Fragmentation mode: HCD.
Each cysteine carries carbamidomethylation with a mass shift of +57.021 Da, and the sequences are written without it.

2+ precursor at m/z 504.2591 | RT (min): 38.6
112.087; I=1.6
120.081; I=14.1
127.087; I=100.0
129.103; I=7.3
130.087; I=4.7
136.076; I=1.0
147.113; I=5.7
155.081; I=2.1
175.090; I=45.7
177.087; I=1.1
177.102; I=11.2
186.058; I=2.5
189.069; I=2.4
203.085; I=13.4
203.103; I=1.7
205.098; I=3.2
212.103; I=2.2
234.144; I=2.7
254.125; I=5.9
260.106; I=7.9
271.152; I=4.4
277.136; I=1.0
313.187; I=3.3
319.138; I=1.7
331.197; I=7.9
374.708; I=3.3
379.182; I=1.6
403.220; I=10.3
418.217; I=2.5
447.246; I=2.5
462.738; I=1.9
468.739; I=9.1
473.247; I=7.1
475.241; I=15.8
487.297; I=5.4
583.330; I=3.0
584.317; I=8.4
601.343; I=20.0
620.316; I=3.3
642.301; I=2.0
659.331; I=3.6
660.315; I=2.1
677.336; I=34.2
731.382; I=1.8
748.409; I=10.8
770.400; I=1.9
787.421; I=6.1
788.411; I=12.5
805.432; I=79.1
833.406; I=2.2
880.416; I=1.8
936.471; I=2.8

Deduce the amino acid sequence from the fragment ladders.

The precursor has m/z 504.2591 and charge 2+, which gives a neutral mass of 1006.504 Da.

In the y series, reading runs from the C-terminus and begins at water plus a proton (19.018):
y1 147.113: +128.095 = K
y2 234.144: +87.031 = S
y3 331.197: +97.053 = P
y4 487.297: +156.100 = R
y5 601.343: +114.046 = N
y6 748.409: +147.066 = F
y7 805.432: +57.023 = G
y8 936.471: +131.039 = M
The gap from the last y ion to the whole peptide (MH+) is 71.04, which corresponds to A

b ions, from the N-terminus, starting at a proton (1.007):
b2 203.085: +202.078 = possibly A + M, or D + S, or T + T
b3 260.106: +57.021 = G

The matched peptide reads AMGFNRPSK and has a calculated mass of 1006.502 Da.

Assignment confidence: 99%
Annotated peaks: 805.432 [y7]; 175.090 [a2]; 601.343 [y5]; 475.241 [int(GFNR)]; 120.081 [immonium F]; 203.085 [b2]; 788.411 [y7-NH3]; 177.102 [int(GF-CO)]; 748.409 [y6]; 403.220 [y7^2]; 468.739 [y8^2]; 584.317 [y5-NH3]; 260.106 [b3]; 331.197 [y3]; 129.103 [y1-H2O]; 787.421 [y7-H2O]; 147.113 [y1]; 487.297 [y4]; 130.087 [y1-NH3]; 271.152 [int(NR)]; 313.187 [y3-H2O]; 374.708 [y6^2]; 205.098 [int(GF)]; 583.330 [y5-H2O]; 936.471 [y8]; 234.144 [y2]; 418.217 [int(FNR)]; 189.069 [int(MG)]; 731.382 [y6-NH3]; 319.138 [int(GFN)]; 112.087 [immonium R-NH3]